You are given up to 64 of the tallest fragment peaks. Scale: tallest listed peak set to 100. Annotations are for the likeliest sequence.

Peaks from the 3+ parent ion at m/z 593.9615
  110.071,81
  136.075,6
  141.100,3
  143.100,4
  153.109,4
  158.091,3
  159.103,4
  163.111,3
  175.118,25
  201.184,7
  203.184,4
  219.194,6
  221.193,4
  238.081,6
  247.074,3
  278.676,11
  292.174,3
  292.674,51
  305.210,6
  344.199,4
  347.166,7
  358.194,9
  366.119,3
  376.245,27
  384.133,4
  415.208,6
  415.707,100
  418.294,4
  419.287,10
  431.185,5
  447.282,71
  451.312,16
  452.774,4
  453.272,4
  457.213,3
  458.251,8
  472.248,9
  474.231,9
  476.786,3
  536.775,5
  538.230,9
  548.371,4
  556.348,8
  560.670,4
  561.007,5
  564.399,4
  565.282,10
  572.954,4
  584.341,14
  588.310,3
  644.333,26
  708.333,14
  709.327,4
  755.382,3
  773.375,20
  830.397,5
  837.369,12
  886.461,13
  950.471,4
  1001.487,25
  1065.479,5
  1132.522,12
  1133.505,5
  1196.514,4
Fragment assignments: y1+ 175.118, y4+ 538.230, y6+ 708.333, y7+ 837.369, y9+ 1065.479, y10+ 1196.514, b1+ 376.245, b2+ 447.282, b3+ 584.341, b3++ 292.674, b4++ 358.194, b5+ 830.397, b5++ 415.707, b6++ 472.248, b7++ 536.775, b8++ 565.282, y1-NH3+ 158.091, y6-CH4SO+ 644.333, y7-CH4SO+ 773.375, y8-CH4SO+ 886.461, y9-CH4SO+ 1001.487, y10-CH4SO+ 1132.522, a2+ 419.287, a3+ 556.348, int(MD) 247.074, int(HMD) 384.133, Imm-H 110.071, whole tag 305.210
Putative IDs:
1. (itraq8)-AAHMDLEGITM(ox)DR [99%]
Elemental formula: C66[13C]7H122N21[15N]O25S2 | Monoisotopic mass: 1778.8598 Da | Protein: Argininosuccinate synthase (PTTT1_LOCUS7083, A0A8J9SPG7) | Protein's organism: Phaeodactylum tricornutum | Residues whose order the peaks leave open: T10-D12

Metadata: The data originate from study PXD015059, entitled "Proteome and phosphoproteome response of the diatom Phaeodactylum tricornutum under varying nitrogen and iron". This one is from Phaeodactylum tricornutum. Sample conditions: material: cells. Cleaved with trypsin. Measured on LTQ Orbitrap Velos.